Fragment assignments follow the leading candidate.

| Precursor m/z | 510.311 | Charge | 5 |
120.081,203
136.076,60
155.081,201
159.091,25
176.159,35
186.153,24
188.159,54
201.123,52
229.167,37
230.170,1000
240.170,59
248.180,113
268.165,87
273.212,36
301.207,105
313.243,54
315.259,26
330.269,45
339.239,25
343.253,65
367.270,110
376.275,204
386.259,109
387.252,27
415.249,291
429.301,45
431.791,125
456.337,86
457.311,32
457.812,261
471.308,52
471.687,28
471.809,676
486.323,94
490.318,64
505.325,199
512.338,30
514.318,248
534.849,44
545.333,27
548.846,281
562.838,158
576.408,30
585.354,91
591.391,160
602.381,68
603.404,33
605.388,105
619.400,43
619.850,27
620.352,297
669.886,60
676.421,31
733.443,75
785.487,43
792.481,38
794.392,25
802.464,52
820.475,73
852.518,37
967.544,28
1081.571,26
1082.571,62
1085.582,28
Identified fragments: 230.170 = intact tag | 471.809 = b5²⁺ | 620.352 = y6²⁺ | 415.249 = b2 | 548.846 = b7²⁺ | 514.318 = b3 | 376.275 = y1 | 120.081 = imm(F) | 155.081 = internal PG | 505.325 = y4²⁺ | 562.838 = y5²⁺ | 431.791 = y3²⁺ | 367.270 = y2²⁺ | 301.207 = b1 | 605.388 = b8²⁺ | 486.323 = a3 | 585.354 = b4 | 268.165 = internal PGL | 669.886 = y7²⁺ | 429.301 = internal AK(tmt) | 273.212 = a1 | 512.338 = internal K(tmt)PG | 387.252 = a2
Ranked matches:
  (tmt)-ANVAK(tmt)PGLVDDFEK(tmt)K(tmt) (prob. 0.99)
Modifications: a TMT 6/10/11-plex tag on the N-terminus, a TMT 6/10/11-plex tag on K5, a TMT 6/10/11-plex tag on K14 and a TMT 6/10/11-plex tag on K15
Molecular formula: C105[13C]16H199N23[15N]4O31
Intensity explained: 67%
Bonds covered: 13 of 14
Observed mass: 2546.519 Da
Residues the ladder does not order: P6-G7

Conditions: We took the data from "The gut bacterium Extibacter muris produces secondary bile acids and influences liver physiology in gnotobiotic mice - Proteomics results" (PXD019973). Sample: Mus musculus. Recorded for this sample: material: liver. The protease used was trypsin. The instrument was Q Exactive HF.